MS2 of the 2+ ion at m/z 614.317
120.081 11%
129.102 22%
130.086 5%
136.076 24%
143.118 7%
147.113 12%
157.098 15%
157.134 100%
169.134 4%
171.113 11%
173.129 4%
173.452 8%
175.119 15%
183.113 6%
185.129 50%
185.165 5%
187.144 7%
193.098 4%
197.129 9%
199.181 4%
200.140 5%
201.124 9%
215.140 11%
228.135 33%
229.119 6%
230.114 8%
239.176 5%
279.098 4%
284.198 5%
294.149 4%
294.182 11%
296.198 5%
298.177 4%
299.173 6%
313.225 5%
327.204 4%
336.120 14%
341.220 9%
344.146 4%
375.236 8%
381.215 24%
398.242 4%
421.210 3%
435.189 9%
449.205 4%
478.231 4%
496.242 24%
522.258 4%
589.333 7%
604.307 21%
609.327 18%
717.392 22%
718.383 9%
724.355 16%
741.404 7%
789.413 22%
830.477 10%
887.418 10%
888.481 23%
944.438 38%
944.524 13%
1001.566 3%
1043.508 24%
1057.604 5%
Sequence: AIVGYDIDSFK
Match confidence: confident, 99%
Formula: C57H86N12O18; Calculated mass: 1226.6183 Da; Share of listed intensity explained: 60%; Bonds covered: 9 of 10; Species: Fusobacterium nucleatum; Neutral mass: 1226.619 Da; Order not shown by the fragments: A1-I2
Assignments: a2 = 157.134; b2 = 185.129; y8 = 944.438; y3 = 381.215; y9 = 1043.508; Y immonium = 136.076; y4 = 496.242; y1-18 = 129.102; y5 = 609.327; y6 = 724.355; internal VG = 157.098; internal GYD = 336.120; y1 = 147.113; F immonium = 120.081; y2 = 294.182; y7 = 887.418; internal VGYD = 435.189; b4 = 341.220; internal DI-28 = 201.124; internal DI = 229.119; b3 = 284.198; a4 = 313.225; y1-17 = 130.086; y9^2 = 522.258; internal YD = 279.098; internal GYDI = 449.205; internal DID = 344.146; y4-18 = 478.231

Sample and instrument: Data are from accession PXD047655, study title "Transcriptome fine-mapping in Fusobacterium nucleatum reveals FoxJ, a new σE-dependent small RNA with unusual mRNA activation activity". This one is from Fusobacterium nucleatum subsp. nucleatum ATCC 23726. The study maps transcript 5' and 3' ends in Fusobacterium nucleatum and characterises FoxJ, a sigma E-dependent small RNA. Proteomics compared cells overexpressing FoxJ from a plasmid with empty-plasmid controls, by analysis of an excised SDS gel band and by label-free total proteome analysis. Conditions of this sample: strain: ATCC 23726; material: cells; genome: NZ_CP028109.1. Digestion was done with trypsin. Setup: Orbitrap Fusion, HCD.